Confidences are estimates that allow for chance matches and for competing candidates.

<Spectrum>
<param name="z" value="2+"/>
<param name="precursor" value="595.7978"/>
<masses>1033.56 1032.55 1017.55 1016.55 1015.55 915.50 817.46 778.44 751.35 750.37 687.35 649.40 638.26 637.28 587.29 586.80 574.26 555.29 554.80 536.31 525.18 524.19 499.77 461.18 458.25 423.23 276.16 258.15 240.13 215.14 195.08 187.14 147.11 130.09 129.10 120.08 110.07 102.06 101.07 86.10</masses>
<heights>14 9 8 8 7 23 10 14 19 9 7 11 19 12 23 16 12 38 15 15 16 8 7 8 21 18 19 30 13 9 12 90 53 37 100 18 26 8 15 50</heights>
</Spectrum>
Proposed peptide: QM(ox)HEILFEK, probability 99%
PTMs: oxidation on M2
Monoisotopic mass: 1189.5801 Da
Mass error: +0.8 ppm
Intensity explained: 68%
Bond coverage: 7 of 8
Precursor neutral mass: 1189.581 Da
Interpreted peaks: immonium L/I at 86.10, a1 at 101.07, immonium E at 102.06, immonium H at 110.07, immonium F at 120.08, y1-H2O at 129.10, y1-NH3 at 130.09, y1 at 147.11, y2-H2O at 258.15, y2 at 276.16, y3 at 423.23, y7^2+ at 458.25, b4-H2O at 524.19, b4-NH3 at 525.18, y4 at 536.31, precursor-H2O^2+ at 586.80, precursor-NH3^2+ at 587.29, b5-H2O at 637.28, b5-NH3 at 638.26, y5 at 649.40, b6-H2O at 750.37, b6-NH3 at 751.35, y6 at 778.44, y7 at 915.50

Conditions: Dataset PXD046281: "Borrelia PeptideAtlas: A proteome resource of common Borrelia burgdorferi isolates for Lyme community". Sample origin: Borreliella burgdorferi. Recorded for this sample: run type: fraction series; strain: B31-5A4; extract: total proteome, high pH reversed-phase fractionation; fraction: fraction 13.